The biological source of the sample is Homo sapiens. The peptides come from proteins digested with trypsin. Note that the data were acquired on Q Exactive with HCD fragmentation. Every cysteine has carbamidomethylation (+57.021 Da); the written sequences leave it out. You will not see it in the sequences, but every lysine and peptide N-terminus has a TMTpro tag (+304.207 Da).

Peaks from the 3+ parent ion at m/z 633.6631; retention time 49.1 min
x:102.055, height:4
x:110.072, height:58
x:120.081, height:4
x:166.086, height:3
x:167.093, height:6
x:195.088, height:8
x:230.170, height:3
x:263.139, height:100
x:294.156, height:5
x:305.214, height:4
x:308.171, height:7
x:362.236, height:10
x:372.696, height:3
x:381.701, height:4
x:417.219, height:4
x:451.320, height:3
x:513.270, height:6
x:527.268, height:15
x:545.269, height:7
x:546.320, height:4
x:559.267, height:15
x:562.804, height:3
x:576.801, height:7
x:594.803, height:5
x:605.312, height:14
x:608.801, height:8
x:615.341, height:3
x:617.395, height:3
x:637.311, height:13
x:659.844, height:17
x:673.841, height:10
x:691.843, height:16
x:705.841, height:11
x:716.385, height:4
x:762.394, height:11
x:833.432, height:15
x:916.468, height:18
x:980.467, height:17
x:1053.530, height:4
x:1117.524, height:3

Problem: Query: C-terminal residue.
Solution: Phenylalanine, F.

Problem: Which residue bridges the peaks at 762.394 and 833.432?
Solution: The gap equals 71.038 and corresponds to alanine (A), which has a residue mass of 71.037.

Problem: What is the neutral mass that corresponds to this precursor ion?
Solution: M = (m/z − 1.00728) × 3 = 1897.967 Da.

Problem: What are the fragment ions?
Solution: y(1)+ +F 166.086, y(2)+ +P 263.139, b(1)+ +G 362.236, b(3)+ +PS 546.320, b(5)+ +SE 762.394, b(6)+ +A 833.432, b(7)+ +M[+15.9949] 980.467, b(8)+ +H 1117.524, b(8)++ 559.267, b(9)++ +V 608.801, b(10)++ +G 637.311, b(11)++ +H 705.841, b(4)-H2O+ 615.341, b(7)-CH4SO+ 916.468, b(8)-CH4SO+ 1053.530, internal GH-CO 167.093, internal GH 195.088, internal HVG 294.156, internal GHL 308.171, immonium E 102.055, immonium H 110.072, immonium F 120.081, tag ion 305.214

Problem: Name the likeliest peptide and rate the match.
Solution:
1. GPSSEAM[+15.9949]HVGHLIPF (high)

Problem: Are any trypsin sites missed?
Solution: Zero missed sites.

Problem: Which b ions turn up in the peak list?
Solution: b1, b3, b5, b6, b7, b8, b9, b10 and b11.

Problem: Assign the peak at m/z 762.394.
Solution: m/z 762.394 = b(5)+; the first 5 residues (GPSSE), charge 1+.

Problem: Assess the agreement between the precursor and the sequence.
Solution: The expected m/z is 633.6633, making the error -0.3 ppm.